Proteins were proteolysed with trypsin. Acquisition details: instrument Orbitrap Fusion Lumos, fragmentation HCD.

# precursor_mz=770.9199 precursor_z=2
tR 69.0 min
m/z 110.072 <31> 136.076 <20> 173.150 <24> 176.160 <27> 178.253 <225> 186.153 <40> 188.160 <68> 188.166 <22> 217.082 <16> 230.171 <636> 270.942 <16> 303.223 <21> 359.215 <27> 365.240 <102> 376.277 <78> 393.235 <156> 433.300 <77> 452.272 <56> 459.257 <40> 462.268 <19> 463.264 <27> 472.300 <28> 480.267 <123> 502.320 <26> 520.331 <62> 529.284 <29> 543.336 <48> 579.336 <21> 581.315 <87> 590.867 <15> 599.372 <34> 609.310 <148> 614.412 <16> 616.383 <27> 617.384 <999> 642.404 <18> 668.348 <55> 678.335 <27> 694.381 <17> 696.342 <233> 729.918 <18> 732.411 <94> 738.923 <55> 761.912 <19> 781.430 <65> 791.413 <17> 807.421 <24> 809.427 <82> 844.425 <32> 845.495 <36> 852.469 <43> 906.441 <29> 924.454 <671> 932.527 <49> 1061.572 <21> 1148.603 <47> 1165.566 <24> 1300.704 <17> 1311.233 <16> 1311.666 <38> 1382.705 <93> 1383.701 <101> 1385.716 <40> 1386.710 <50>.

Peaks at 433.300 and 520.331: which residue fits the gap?
A difference of 87.031 is observed; it matches serine (S), residue mass 87.032.

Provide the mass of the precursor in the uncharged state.
1539.825 Da, calculated as (m/z − 1.00728) × 2.

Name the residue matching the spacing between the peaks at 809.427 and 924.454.
The gap equals 115.027 and corresponds to aspartate (D), which has a residue mass of 115.027.

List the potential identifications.
[+229.1629]-YSESIDPSGK[+229.1629]
Estimated confidence: firm

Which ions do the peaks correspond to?
Y immonium	136.076
SE internal	217.082
whole tag	230.171
a1	365.240
y1	376.277
b1	393.235
y2	433.300
a2	452.272
b2	480.267
y3-H2O	502.320
y3	520.331
a3	581.315
y4-H2O	599.372
b3	609.310
y4	617.384
a4	668.348
b4-H2O	678.335
b4	696.342
y5	732.411
prec-H2O 2+	761.912
a5	781.430
b5-H2O	791.413
b5	809.427
y6	845.495
b6-H2O	906.441
b6	924.454
y7	932.527
y8	1061.572
y9	1148.603
b9	1165.566